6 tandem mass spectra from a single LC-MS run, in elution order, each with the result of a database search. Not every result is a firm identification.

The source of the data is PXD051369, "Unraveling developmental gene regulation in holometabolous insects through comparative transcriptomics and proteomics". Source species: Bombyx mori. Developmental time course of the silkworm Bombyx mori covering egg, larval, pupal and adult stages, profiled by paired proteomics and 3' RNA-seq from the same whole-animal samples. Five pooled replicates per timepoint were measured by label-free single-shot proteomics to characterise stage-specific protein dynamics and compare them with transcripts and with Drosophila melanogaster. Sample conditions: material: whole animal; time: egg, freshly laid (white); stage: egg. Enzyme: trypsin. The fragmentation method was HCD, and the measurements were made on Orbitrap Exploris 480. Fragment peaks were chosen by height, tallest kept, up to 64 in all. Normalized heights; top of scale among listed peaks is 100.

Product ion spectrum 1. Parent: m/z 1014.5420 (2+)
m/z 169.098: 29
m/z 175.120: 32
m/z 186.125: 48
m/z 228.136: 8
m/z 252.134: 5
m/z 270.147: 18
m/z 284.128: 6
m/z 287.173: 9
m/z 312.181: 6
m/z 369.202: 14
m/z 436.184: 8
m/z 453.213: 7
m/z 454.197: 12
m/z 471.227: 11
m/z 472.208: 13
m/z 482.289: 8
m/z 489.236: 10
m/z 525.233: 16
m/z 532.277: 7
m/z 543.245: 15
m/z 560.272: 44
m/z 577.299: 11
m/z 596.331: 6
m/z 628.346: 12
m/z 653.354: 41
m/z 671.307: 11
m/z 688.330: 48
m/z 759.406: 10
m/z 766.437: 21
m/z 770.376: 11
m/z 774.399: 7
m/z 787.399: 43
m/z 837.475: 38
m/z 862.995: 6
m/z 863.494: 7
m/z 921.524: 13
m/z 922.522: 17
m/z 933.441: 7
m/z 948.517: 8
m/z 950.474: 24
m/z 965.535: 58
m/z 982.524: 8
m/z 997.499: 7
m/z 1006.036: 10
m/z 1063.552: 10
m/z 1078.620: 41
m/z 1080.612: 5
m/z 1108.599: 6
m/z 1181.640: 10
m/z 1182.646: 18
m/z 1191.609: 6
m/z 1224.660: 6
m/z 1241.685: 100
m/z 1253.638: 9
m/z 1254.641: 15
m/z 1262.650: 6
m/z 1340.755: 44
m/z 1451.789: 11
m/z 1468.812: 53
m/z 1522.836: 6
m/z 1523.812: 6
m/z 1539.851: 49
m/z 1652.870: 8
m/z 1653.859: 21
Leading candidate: DSTK(cam)AQVYIQAIGNLGHR
Reliability: 0.65
Next best: (cam)-DSTKAQVYIQAIGNLGHR, probability 0.10; something else, probability 0.25
Positional isomers that this scan does not fully resolve.
Ions assigned for the leading candidate:
m/z 169.098: 29 ?
m/z 175.120: 32 y(1)+
m/z 186.125: 48 ?
m/z 228.136: 8 internal QV
m/z 252.134: 5 ?
m/z 270.147: 18 ?
m/z 284.128: 6 ?
m/z 287.173: 9 internal TK(cam)
m/z 312.181: 6 y(2)+
m/z 369.202: 14 y(3)+
m/z 436.184: 8 ?
m/z 453.213: 7 ?
m/z 454.197: 12 ?
m/z 471.227: 11 b(4)-H2O+
m/z 472.208: 13 b(4)-NH3+
m/z 482.289: 8 y(4)+
m/z 489.236: 10 b(4)+
m/z 525.233: 16 ?
m/z 532.277: 7 b(9)++
m/z 543.245: 15 b(5)-NH3+
m/z 560.272: 44 b(5)+
m/z 577.299: 11 ?
m/z 596.331: 6 y(5)+
m/z 628.346: 12 ?
m/z 653.354: 41 y(6)+
m/z 671.307: 11 b(6)-NH3+
m/z 688.330: 48 b(6)+
m/z 759.406: 10 a(7)+
m/z 766.437: 21 y(7)+
m/z 770.376: 11 b(7)-NH3+
m/z 774.399: 7 ?
m/z 787.399: 43 b(7)+
m/z 837.475: 38 y(8)+
m/z 862.995: 6 y(15)++
m/z 863.494: 7 y(15)++ 13C
m/z 921.524: 13 ?
m/z 922.522: 17 ?
m/z 933.441: 7 b(8)-NH3+
m/z 948.517: 8 y(9)-NH3+
m/z 950.474: 24 b(8)+
m/z 965.535: 58 y(9)+
m/z 982.524: 8 ?
m/z 997.499: 7 ?
m/z 1006.036: 10 prec-NH3++
m/z 1063.552: 10 b(9)+
m/z 1078.620: 41 y(10)+
m/z 1080.612: 5 ?
m/z 1108.599: 6 ?
m/z 1181.640: 10 ?
m/z 1182.646: 18 ?
m/z 1191.609: 6 b(10)+
m/z 1224.660: 6 y(11)-NH3+
m/z 1241.685: 100 y(11)+
m/z 1253.638: 9 ?
m/z 1254.641: 15 ?
m/z 1262.650: 6 b(11)+
m/z 1340.755: 44 y(12)+
m/z 1451.789: 11 y(13)-NH3+
m/z 1468.812: 53 y(13)+
m/z 1522.836: 6 y(14)-NH3+
m/z 1523.812: 6 ?
m/z 1539.851: 49 y(14)+
m/z 1652.870: 8 ?
m/z 1653.859: 21 ?

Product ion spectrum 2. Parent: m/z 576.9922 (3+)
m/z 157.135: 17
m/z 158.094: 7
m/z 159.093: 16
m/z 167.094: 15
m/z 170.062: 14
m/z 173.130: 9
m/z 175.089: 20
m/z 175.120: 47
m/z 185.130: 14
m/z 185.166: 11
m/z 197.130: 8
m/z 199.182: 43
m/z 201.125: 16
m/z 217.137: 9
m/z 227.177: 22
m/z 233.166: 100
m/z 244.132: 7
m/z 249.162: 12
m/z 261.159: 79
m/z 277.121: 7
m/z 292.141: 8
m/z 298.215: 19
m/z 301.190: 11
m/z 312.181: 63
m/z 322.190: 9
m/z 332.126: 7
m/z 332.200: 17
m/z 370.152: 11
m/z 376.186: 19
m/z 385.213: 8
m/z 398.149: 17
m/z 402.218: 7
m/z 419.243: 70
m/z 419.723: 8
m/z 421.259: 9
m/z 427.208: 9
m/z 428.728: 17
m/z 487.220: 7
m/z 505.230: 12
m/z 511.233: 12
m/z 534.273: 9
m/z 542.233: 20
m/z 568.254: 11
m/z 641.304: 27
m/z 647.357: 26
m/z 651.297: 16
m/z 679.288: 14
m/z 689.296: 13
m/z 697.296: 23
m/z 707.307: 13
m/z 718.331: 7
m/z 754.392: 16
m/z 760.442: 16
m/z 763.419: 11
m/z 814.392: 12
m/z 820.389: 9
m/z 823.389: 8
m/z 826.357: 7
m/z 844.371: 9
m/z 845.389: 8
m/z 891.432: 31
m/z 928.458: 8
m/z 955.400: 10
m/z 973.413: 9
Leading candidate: ILH(cam)PHNSLLLDPFR
Reliability: 0.45
Next best: (cam)-ILHPHNSLLLDPFR, probability 0.25; something else, probability 0.30
Positional isomers that this scan does not fully resolve.
Ions assigned for the leading candidate:
m/z 157.135: 17 ?
m/z 158.094: 7 y(1)-NH3+
m/z 159.093: 16 ?
m/z 167.094: 15 ?
m/z 170.062: 14 ?
m/z 173.130: 9 ?
m/z 175.089: 20 ?
m/z 175.120: 47 y(1)+
m/z 185.130: 14 ?
m/z 185.166: 11 ?
m/z 197.130: 8 ?
m/z 199.182: 43 a(2)+
m/z 201.125: 16 ?
m/z 217.137: 9 ?
m/z 227.177: 22 b(2)+
m/z 233.166: 100 ?
m/z 244.132: 7 ?
m/z 249.162: 12 ?
m/z 261.159: 79 ?
m/z 277.121: 7 ?
m/z 292.141: 8 ?
m/z 298.215: 19 ?
m/z 301.190: 11 ?
m/z 312.181: 63 ?
m/z 322.190: 9 y(2)+
m/z 332.126: 7 ?
m/z 332.200: 17 ?
m/z 370.152: 11 ?
m/z 376.186: 19 ?
m/z 385.213: 8 b(6)++
m/z 398.149: 17 ?
m/z 402.218: 7 y(3)-NH3+
m/z 419.243: 70 y(3)+
m/z 419.723: 8 b(7)-H2O++
m/z 421.259: 9 b(3)+
m/z 427.208: 9 ?
m/z 428.728: 17 b(7)++
m/z 487.220: 7 ?
m/z 505.230: 12 ?
m/z 511.233: 12 ?
m/z 534.273: 9 y(4)+
m/z 542.233: 20 ?
m/z 568.254: 11 ?
m/z 641.304: 27 ?
m/z 647.357: 26 y(5)+
m/z 651.297: 16 ?
m/z 679.288: 14 ?
m/z 689.296: 13 ?
m/z 697.296: 23 ?
m/z 707.307: 13 ?
m/z 718.331: 7 ?
m/z 754.392: 16 ?
m/z 760.442: 16 y(6)+
m/z 763.419: 11 ?
m/z 814.392: 12 ?
m/z 820.389: 9 ?
m/z 823.389: 8 ?
m/z 826.357: 7 ?
m/z 844.371: 9 ?
m/z 845.389: 8 ?
m/z 891.432: 31 ?
m/z 928.458: 8 ?
m/z 955.400: 10 ?
m/z 973.413: 9 ?

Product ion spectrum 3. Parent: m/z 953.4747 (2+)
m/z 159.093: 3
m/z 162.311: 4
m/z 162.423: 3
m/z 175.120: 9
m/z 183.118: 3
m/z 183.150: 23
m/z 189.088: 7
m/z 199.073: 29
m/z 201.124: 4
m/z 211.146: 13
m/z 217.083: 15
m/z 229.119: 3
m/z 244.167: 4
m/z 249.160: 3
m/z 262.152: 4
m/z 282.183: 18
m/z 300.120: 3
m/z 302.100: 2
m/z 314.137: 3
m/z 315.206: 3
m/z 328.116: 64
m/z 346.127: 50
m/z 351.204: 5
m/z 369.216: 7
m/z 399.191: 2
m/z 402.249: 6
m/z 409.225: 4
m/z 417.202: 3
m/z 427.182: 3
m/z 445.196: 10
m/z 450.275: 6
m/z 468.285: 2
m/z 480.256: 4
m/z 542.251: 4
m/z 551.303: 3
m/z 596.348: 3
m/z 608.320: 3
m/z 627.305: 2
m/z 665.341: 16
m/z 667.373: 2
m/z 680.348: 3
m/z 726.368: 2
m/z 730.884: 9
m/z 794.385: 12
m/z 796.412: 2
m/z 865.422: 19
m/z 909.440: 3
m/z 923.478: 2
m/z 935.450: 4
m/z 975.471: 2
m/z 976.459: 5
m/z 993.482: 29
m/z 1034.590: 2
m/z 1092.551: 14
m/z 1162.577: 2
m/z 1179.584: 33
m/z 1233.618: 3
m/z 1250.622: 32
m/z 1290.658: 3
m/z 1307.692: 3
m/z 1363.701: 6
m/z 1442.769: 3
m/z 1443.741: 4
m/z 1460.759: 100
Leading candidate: DTEVPIASVQAEGGAAFSR at M+1
Reliability: 0.99
Modified residues: none
Protein match: Cytoplasmic dynein 1 intermediate chain (101741734, A0A8R2LX95)
Residues: 604-622
Ions assigned:
m/z 159.093: 3 ?
m/z 162.311: 4 ?
m/z 162.423: 3 ?
m/z 175.120: 9 y(1)+
m/z 183.118: 3 ?
m/z 183.150: 23 internal PI-CO
m/z 189.088: 7 a(2)+
m/z 199.073: 29 b(2)-H2O+
m/z 201.124: 4 internal EV-CO
m/z 211.146: 13 internal PI
m/z 217.083: 15 b(2)+
m/z 229.119: 3 internal EV
m/z 244.167: 4 ?
m/z 249.160: 3 ?
m/z 262.152: 4 y(2)+
m/z 282.183: 18 internal PIA
m/z 300.120: 3 ?
m/z 302.100: 2 ?
m/z 314.137: 3 ?
m/z 315.206: 3 ?
m/z 328.116: 64 b(3)-H2O+
m/z 346.127: 50 b(3)+
m/z 351.204: 5 ?
m/z 369.216: 7 internal PIAS
m/z 399.191: 2 ?
m/z 402.249: 6 ?
m/z 409.225: 4 y(3)+
m/z 417.202: 3 a(4)+
m/z 427.182: 3 b(4)-H2O+
m/z 445.196: 10 b(4)+
m/z 450.275: 6 ?
m/z 468.285: 2 internal PIASV
m/z 480.256: 4 y(4)+
m/z 542.251: 4 b(5)+
m/z 551.303: 3 y(5)+
m/z 596.348: 3 internal PIASVQ
m/z 608.320: 3 y(6)+
m/z 627.305: 2 ?
m/z 665.341: 16 y(7)+
m/z 667.373: 2 ?
m/z 680.348: 3 ?
m/z 726.368: 2 b(7)+
m/z 730.884: 9 y(15)++
m/z 794.385: 12 y(8)+
m/z 796.412: 2 ?
m/z 865.422: 19 y(9)+
m/z 909.440: 3 ?
m/z 923.478: 2 ?
m/z 935.450: 4 ?
m/z 975.471: 2 y(10)-H2O+
m/z 976.459: 5 y(10)-NH3+
m/z 993.482: 29 y(10)+
m/z 1034.590: 2 ?
m/z 1092.551: 14 y(11)+
m/z 1162.577: 2 ?
m/z 1179.584: 33 y(12)+
m/z 1233.618: 3 ?
m/z 1250.622: 32 y(13)+
m/z 1290.658: 3 ?
m/z 1307.692: 3 ?
m/z 1363.701: 6 y(14)+
m/z 1442.769: 3 ?
m/z 1443.741: 4 y(15)-NH3+
m/z 1460.759: 100 y(15)+

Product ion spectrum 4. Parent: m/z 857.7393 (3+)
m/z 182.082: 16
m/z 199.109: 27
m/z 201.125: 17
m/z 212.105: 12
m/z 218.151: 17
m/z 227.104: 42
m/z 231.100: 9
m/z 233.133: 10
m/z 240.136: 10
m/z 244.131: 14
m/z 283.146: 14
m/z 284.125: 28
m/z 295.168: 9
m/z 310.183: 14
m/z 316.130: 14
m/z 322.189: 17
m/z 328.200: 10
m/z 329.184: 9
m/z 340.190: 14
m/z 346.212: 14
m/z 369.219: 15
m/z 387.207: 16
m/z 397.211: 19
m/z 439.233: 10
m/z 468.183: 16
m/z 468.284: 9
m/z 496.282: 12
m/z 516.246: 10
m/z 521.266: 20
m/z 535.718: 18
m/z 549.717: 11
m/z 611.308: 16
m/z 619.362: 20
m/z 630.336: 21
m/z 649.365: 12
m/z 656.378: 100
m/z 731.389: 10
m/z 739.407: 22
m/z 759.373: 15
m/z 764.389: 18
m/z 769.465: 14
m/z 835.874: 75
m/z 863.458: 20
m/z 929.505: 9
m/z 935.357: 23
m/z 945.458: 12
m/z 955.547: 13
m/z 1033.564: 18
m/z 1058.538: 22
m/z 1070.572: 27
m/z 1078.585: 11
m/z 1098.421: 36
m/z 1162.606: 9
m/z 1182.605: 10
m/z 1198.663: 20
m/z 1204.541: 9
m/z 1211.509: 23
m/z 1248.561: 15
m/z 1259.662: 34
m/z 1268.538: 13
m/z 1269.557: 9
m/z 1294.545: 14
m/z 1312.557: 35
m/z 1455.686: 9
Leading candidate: M(ox)SGEQRDDYLTPEGLVDKPELY
Reliability: 0.99
Modified residues: oxidation on M1
Ions assigned:
m/z 182.082: 16 y(1)+
m/z 199.109: 27 ?
m/z 201.125: 17 ?
m/z 212.105: 12 ?
m/z 218.151: 17 ?
m/z 227.104: 42 ?
m/z 231.100: 9 ?
m/z 233.133: 10 ?
m/z 240.136: 10 ?
m/z 244.131: 14 ?
m/z 283.146: 14 ?
m/z 284.125: 28 internal PEG
m/z 295.168: 9 y(2)+
m/z 310.183: 14 ?
m/z 316.130: 14 ?
m/z 322.189: 17 ?
m/z 328.200: 10 ?
m/z 329.184: 9 ?
m/z 340.190: 14 internal PEL
m/z 346.212: 14 ?
m/z 369.219: 15 ?
m/z 387.207: 16 ?
m/z 397.211: 19 internal PEGL
m/z 439.233: 10 ?
m/z 468.183: 16 b(8)++
m/z 468.284: 9 internal KPEL
m/z 496.282: 12 internal PEGLV
m/z 516.246: 10 ?
m/z 521.266: 20 y(4)+
m/z 535.718: 18 ?
m/z 549.717: 11 b(9)++
m/z 611.308: 16 internal PEGLVD
m/z 619.362: 20 ?
m/z 630.336: 21 y(11)++
m/z 649.365: 12 y(5)+
m/z 656.378: 100 ?
m/z 731.389: 10 ?
m/z 739.407: 22 ?
m/z 759.373: 15 ?
m/z 764.389: 18 y(6)+
m/z 769.465: 14 ?
m/z 835.874: 75 ?
m/z 863.458: 20 y(7)+
m/z 929.505: 9 ?
m/z 935.357: 23 b(8)+
m/z 945.458: 12 ?
m/z 955.547: 13 ?
m/z 1033.564: 18 y(9)+
m/z 1058.538: 22 ?
m/z 1070.572: 27 ?
m/z 1078.585: 11 ?
m/z 1098.421: 36 b(9)+
m/z 1162.606: 9 y(10)+
m/z 1182.605: 10 ?
m/z 1198.663: 20 ?
m/z 1204.541: 9 ?
m/z 1211.509: 23 b(10)+
m/z 1248.561: 15 b(11)-CH4SO+
m/z 1259.662: 34 y(11)+
m/z 1268.538: 13 ?
m/z 1269.557: 9 ?
m/z 1294.545: 14 b(11)-H2O+
m/z 1312.557: 35 b(11)+
m/z 1455.686: 9 ?

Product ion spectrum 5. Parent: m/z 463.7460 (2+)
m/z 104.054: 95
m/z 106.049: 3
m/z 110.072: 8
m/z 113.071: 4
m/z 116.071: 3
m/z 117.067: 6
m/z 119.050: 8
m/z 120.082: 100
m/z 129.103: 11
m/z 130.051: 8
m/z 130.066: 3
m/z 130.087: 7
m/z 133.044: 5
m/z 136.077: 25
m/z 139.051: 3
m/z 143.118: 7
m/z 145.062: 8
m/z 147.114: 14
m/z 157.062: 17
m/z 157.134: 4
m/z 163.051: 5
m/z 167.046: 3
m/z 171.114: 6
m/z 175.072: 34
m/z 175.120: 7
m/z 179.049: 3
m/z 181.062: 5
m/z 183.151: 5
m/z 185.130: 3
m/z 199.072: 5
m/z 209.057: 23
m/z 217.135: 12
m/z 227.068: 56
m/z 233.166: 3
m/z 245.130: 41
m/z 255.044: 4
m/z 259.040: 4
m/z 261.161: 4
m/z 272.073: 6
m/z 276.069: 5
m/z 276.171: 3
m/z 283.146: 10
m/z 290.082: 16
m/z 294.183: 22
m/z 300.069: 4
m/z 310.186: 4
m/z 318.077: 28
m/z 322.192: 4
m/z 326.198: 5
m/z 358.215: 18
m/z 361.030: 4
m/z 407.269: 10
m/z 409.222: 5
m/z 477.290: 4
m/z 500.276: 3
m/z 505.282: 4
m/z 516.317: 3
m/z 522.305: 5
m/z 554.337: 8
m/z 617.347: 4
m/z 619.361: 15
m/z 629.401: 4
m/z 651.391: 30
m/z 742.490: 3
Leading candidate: SGMPFIFK
Reliability: 0.99
Modified residues: none
Ions assigned:
m/z 104.054: 95 imm(M)
m/z 106.049: 3 ?
m/z 110.072: 8 ?
m/z 113.071: 4 ?
m/z 116.071: 3 ?
m/z 117.067: 6 a(2)+
m/z 119.050: 8 ?
m/z 120.082: 100 imm(F)
m/z 129.103: 11 y(1)-H2O+
m/z 130.051: 8 ?
m/z 130.066: 3 ?
m/z 130.087: 7 y(1)-NH3+
m/z 133.044: 5 ?
m/z 136.077: 25 ?
m/z 139.051: 3 ?
m/z 143.118: 7 ?
m/z 145.062: 8 b(2)+
m/z 147.114: 14 y(1)+
m/z 157.062: 17 ?
m/z 157.134: 4 ?
m/z 163.051: 5 ?
m/z 167.046: 3 ?
m/z 171.114: 6 ?
m/z 175.072: 34 ?
m/z 175.120: 7 ?
m/z 179.049: 3 ?
m/z 181.062: 5 ?
m/z 183.151: 5 ?
m/z 185.130: 3 ?
m/z 199.072: 5 ?
m/z 209.057: 23 ?
m/z 217.135: 12 ?
m/z 227.068: 56 ?
m/z 233.166: 3 ?
m/z 245.130: 41 ?
m/z 255.044: 4 ?
m/z 259.040: 4 ?
m/z 261.161: 4 ?
m/z 272.073: 6 ?
m/z 276.069: 5 ?
m/z 276.171: 3 y(2)-H2O+
m/z 283.146: 10 ?
m/z 290.082: 16 ?
m/z 294.183: 22 y(2)+
m/z 300.069: 4 ?
m/z 310.186: 4 ?
m/z 318.077: 28 ?
m/z 322.192: 4 ?
m/z 326.198: 5 y(5)++
m/z 358.215: 18 internal PFI
m/z 361.030: 4 ?
m/z 407.269: 10 y(3)+
m/z 409.222: 5 ?
m/z 477.290: 4 ?
m/z 500.276: 3 ?
m/z 505.282: 4 internal PFIF
m/z 516.317: 3 ?
m/z 522.305: 5 ?
m/z 554.337: 8 y(4)+
m/z 617.347: 4 ?
m/z 619.361: 15 ?
m/z 629.401: 4 ?
m/z 651.391: 30 y(5)+
m/z 742.490: 3 ?

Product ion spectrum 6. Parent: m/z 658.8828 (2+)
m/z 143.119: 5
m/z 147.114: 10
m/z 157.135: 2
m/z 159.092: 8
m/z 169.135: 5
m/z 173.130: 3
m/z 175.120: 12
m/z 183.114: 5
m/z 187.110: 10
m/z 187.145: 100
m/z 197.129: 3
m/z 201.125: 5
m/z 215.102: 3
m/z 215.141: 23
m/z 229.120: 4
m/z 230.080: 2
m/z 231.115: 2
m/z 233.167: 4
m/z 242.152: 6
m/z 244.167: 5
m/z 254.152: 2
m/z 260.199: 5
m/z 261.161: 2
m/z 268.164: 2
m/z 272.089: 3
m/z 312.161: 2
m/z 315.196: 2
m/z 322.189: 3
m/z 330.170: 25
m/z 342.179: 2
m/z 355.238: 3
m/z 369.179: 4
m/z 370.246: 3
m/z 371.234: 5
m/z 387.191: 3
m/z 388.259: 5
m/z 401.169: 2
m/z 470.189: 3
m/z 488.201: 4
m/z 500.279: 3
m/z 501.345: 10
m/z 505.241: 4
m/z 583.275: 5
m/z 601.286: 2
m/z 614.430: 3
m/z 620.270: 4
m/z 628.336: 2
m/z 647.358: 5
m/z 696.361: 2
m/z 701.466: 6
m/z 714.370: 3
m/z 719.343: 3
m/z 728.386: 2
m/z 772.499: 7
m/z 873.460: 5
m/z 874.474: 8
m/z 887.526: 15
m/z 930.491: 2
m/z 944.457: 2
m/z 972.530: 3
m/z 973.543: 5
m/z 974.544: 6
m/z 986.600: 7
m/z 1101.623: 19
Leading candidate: TLDVDASILQIK at M+1
Reliability: 0.99
Modified residues: none
Ions assigned:
m/z 143.119: 5 ?
m/z 147.114: 10 y(1)+
m/z 157.135: 2 ?
m/z 159.092: 8 ?
m/z 169.135: 5 ?
m/z 173.130: 3 internal SI-CO
m/z 175.120: 12 ?
m/z 183.114: 5 internal SI-H2O
m/z 187.110: 10 internal DV-CO
m/z 187.145: 100 a(2)+
m/z 197.129: 3 b(2)-H2O+
m/z 201.125: 5 internal SI
m/z 215.102: 3 internal DV
m/z 215.141: 23 b(2)+
m/z 229.120: 4 internal LD
m/z 230.080: 2 ?
m/z 231.115: 2 ?
m/z 233.167: 4 ?
m/z 242.152: 6 internal LQ
m/z 244.167: 5 ?
m/z 254.152: 2 ?
m/z 260.199: 5 y(2)+
m/z 261.161: 2 ?
m/z 268.164: 2 ?
m/z 272.089: 3 ?
m/z 312.161: 2 b(3)-H2O+
m/z 315.196: 2 ?
m/z 322.189: 3 ?
m/z 330.170: 25 b(3)+
m/z 342.179: 2 ?
m/z 355.238: 3 internal ILQ
m/z 369.179: 4 ?
m/z 370.246: 3 y(3)-H2O+
m/z 371.234: 5 y(3)-NH3+
m/z 387.191: 3 internal DASI
m/z 388.259: 5 y(3)+
m/z 401.169: 2 internal DVDA
m/z 470.189: 3 ?
m/z 488.201: 4 ?
m/z 500.279: 3 ?
m/z 501.345: 10 y(4)+
m/z 505.241: 4 ?
m/z 583.275: 5 ?
m/z 601.286: 2 ?
m/z 614.430: 3 y(5)+
m/z 620.270: 4 ?
m/z 628.336: 2 ?
m/z 647.358: 5 ?
m/z 696.361: 2 ?
m/z 701.466: 6 y(6)+
m/z 714.370: 3 ?
m/z 719.343: 3 ?
m/z 728.386: 2 ?
m/z 772.499: 7 y(7)+
m/z 873.460: 5 ?
m/z 874.474: 8 ?
m/z 887.526: 15 y(8)+
m/z 930.491: 2 ?
m/z 944.457: 2 ?
m/z 972.530: 3 ?
m/z 973.543: 5 ?
m/z 974.544: 6 ?
m/z 986.600: 7 y(9)+
m/z 1101.623: 19 y(10)+